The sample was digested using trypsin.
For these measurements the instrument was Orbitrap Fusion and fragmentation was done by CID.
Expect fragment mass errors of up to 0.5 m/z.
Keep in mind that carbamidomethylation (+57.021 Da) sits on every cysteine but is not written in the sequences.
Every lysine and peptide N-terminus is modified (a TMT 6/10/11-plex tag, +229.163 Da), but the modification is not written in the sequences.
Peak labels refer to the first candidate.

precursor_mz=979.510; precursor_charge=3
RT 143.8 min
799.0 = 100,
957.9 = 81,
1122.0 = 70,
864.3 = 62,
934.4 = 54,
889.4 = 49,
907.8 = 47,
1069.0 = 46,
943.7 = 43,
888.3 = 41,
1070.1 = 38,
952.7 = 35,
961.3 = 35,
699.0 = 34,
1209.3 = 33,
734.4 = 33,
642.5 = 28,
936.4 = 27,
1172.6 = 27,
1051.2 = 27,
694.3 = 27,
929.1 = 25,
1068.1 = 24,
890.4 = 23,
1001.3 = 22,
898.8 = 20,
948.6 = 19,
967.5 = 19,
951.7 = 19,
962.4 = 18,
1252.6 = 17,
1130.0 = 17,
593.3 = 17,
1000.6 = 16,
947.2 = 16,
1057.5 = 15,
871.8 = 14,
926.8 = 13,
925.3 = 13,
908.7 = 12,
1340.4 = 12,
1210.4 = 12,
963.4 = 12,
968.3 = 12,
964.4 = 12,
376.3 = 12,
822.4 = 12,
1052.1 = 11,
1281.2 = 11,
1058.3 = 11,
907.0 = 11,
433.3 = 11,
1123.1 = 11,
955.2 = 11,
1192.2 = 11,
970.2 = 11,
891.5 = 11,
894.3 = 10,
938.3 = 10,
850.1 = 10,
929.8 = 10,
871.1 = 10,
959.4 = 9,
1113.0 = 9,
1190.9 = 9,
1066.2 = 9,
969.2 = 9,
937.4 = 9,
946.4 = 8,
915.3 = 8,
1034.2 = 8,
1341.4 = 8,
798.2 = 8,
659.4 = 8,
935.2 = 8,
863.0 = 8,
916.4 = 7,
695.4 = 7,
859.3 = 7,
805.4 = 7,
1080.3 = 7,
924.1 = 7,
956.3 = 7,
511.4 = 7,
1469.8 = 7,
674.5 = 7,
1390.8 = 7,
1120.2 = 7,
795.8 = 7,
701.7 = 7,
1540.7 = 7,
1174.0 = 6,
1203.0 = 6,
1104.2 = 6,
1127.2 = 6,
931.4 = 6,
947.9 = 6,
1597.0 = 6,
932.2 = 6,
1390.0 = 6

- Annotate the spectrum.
  376.3 y1, 433.3 y2, 511.4 b5++, 593.3 y3, 642.5 b7++, 694.3 y4, 695.4 y4 isotope, 699.0 b8++, 734.4 b9++, 799.0 b10++, 805.4 y5-NH3, 822.4 y5, 864.3 b11++, 907.8 b12++, 934.4 b13-H2O++, 936.4 y6, 937.4 y6 isotope, 943.7 b13++, 1001.3 b14++, 1051.2 y7, 1052.1 y7 isotope, 1113.0 b16-H2O++, 1122.0 b16++, 1172.6 b17++, 1209.3 y9, 1210.4 y9 isotope, 1252.6 b18++, 1281.2 b19++, 1340.4 y10, 1341.4 y10 isotope, 1540.7 y12

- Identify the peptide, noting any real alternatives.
  TKGFEVYLAEMSADNQTCGK [99%]

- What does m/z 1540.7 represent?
  mz=1540.7; ion=y12; description=the last 12 residues (AEMSADNQTCGK), charge 1+

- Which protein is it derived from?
  YLP motif-containing protein 1 (YLPM1, P49750), residues 1950 to 1969.